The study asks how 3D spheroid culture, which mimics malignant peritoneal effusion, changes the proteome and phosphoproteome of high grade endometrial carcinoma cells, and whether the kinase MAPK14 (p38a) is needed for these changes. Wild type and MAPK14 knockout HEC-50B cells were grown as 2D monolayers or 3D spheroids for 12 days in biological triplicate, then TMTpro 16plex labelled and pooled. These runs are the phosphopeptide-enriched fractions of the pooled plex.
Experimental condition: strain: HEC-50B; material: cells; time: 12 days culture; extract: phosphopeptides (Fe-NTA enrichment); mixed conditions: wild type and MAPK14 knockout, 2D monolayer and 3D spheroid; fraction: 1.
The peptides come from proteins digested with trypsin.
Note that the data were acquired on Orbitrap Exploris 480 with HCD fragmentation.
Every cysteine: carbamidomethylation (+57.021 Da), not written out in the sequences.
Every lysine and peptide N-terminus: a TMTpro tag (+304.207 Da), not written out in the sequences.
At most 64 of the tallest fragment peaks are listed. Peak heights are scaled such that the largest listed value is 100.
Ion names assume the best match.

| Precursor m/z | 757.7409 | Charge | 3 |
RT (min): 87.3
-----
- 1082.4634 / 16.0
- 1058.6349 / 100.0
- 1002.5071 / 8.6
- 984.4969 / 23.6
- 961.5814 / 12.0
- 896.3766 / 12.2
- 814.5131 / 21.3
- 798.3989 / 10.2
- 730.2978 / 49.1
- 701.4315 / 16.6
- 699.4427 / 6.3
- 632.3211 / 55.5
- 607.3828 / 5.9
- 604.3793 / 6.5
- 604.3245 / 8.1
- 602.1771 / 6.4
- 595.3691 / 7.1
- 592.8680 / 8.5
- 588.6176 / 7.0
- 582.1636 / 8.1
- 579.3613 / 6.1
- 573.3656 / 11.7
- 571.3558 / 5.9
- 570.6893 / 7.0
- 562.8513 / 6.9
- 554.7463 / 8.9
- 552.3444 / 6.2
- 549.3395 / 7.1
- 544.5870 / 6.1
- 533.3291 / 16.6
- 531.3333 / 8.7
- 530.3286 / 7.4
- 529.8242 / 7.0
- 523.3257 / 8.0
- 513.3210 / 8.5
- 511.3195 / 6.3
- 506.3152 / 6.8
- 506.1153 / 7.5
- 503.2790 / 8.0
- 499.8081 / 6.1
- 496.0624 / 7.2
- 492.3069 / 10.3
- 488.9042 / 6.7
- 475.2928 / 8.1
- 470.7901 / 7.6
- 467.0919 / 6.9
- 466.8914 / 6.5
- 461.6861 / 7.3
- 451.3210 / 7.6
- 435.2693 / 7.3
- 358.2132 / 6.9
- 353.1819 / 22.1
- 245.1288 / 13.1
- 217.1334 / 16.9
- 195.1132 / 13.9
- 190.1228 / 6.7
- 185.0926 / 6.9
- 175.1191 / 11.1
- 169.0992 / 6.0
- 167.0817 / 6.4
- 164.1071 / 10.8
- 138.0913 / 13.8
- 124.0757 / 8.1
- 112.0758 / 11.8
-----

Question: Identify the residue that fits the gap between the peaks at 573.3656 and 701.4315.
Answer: The interval measures 128.0659 and matches glutamine (Q), residue mass 128.0586.

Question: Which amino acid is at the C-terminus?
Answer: Arginine (R).

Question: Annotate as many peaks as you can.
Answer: {"internal PS-H2O": 167.0817, "y1": 175.1191, "internal PS": 185.0926, "internal PF-CO": 217.1334, "internal PF": 245.1288, "internal IPF": 358.2132, "b2-H3PO4": 503.2790, "y9++": 529.8242, "y9++ 13C": 530.3286, "y5": 573.3656, "b3-H3PO4": 632.3211, "y6": 701.4315, "b3": 730.2978, "y7": 814.5131, "b5-H2O": 896.3766, "y8": 961.5814, "b7-H3PO4": 1002.5071, "y9": 1058.6349, "b7-H2O": 1082.4634}

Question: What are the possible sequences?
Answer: S[Phospho]EEPSVSIPFLQTALLR, 90%